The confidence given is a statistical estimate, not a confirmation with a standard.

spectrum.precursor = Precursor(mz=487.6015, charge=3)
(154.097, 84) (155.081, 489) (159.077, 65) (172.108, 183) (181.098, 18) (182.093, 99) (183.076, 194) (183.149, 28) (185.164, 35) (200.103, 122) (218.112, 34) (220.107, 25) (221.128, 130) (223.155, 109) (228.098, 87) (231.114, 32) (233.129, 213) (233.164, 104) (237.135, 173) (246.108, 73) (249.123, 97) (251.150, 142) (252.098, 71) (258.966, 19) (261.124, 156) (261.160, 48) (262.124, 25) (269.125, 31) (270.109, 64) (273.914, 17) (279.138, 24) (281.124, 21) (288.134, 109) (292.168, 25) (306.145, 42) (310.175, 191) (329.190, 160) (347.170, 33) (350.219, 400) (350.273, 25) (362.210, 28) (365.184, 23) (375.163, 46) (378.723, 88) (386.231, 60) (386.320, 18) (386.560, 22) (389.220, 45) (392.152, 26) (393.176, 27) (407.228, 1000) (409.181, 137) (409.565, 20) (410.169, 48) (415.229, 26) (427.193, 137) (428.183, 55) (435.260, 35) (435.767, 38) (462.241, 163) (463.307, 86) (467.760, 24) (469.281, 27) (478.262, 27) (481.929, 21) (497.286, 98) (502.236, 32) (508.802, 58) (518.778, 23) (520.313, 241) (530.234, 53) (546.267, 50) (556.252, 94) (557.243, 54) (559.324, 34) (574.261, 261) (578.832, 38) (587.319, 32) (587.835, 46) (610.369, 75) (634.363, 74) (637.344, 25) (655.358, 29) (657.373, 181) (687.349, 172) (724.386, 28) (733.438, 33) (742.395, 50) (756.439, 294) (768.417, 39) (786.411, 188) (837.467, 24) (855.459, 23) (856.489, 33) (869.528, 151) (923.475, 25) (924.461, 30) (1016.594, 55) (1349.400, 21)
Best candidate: QASGTFIVHIPYK - high
PTMs: none | Calculated monoisotopic mass: 1459.7823 Da | Neutral mass: 1459.783 Da | Order taken from the database: Q1-A2, Y12-K13
Labelled peaks: internal AS (159.077), a2 (172.108), b2-H2O (182.093), b2-NH3 (183.076), b2 (200.103), internal TF-CO (221.128), internal HI-CO (223.155), internal SGT-H2O (228.098), internal TF-H2O (231.114), internal PY-CO (233.129), internal FI-CO (233.164), internal VH (237.135), internal SGT (246.108), internal TF (249.123), internal HI (251.150), internal PY (261.124), internal FI (261.160), b3-H2O (269.125), b3-NH3 (270.109), internal GTF-H2O (288.134), y2-H2O (292.168), internal GTF (306.145), y2 (310.175), y5++ (329.190), internal IVH (350.219), internal TFI (362.210), y6++ (378.723), y3-H2O (389.220), internal SGTF (393.176), y3 (407.228), b5-H2O (427.193), b9-H2O++ (462.241), precursor-NH3+++ (481.929), internal FIVH (497.286), y8++ (508.802), b10-H2O++ (518.778), y4 (520.313), y9++ (559.324), b6-H2O (574.261), y10-H2O++ (578.832), y10++ (587.835), y5 (657.373), b7-H2O (687.349), y6 (756.439), b8-H2O (786.411), y7 (869.528), b9-H2O (923.475), b9-NH3 (924.461), y8 (1016.594)

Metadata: The sample derives from Cupriavidus metallidurans CH34. Sample conditions: medium: Tris-buffered mineral salt medium with sodium gluconate. Proteins were subjected to digestion with trypsin. Fragment spectra were generated by HCD and measured on Orbitrap Exploris 480.